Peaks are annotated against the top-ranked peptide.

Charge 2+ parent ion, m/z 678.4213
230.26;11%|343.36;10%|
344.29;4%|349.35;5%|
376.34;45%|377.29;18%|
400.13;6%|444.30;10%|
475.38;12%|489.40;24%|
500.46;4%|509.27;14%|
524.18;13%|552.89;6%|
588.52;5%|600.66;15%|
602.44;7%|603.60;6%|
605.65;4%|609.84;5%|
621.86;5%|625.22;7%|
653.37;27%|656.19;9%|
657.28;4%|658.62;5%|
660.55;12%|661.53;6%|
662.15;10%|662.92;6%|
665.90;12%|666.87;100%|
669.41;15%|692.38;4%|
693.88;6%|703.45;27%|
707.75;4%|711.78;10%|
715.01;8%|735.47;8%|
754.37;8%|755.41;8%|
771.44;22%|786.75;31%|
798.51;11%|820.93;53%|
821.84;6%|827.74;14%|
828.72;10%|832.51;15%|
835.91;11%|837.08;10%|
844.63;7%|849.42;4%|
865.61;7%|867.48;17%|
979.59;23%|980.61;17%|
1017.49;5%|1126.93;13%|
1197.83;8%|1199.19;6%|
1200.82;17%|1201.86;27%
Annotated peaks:
y4-18^2: 343.36
a1: 349.35
y1: 376.34
b1: 377.29
y2: 489.40
b2: 524.18
y3: 602.44
a3: 625.22
b3: 653.37
precursor-18^2: 669.41
y4: 703.45
b4: 754.37
y5: 832.51
b5-18: 849.42
b5: 867.48
y6: 979.59
b6: 980.61
Candidate: [+229.1629]-FFETILK[+229.1629] (prob. 99%)
Calculated mass: 1354.8266 Da
Mass error: +1.1 ppm
Bond coverage: 6 of 6
From protein: RING-type domain-containing protein (PAPYR_2627, A0ABQ8UUW8)
Location: 44-50
Observed mass: 1354.828 Da
Peptide ends: one end was not made by the enzyme

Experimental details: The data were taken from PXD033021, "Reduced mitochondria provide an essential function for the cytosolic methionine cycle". Organism(s): Paratrimastix pyriformis. Sample details: material: cells; tmt channels: differential centrifugation subcellular fractions (LOPIT). Protein cleavage by trypsin. Instrument: Orbitrap Fusion, CID. MS2 resolution: low (0.5 m/z tolerance).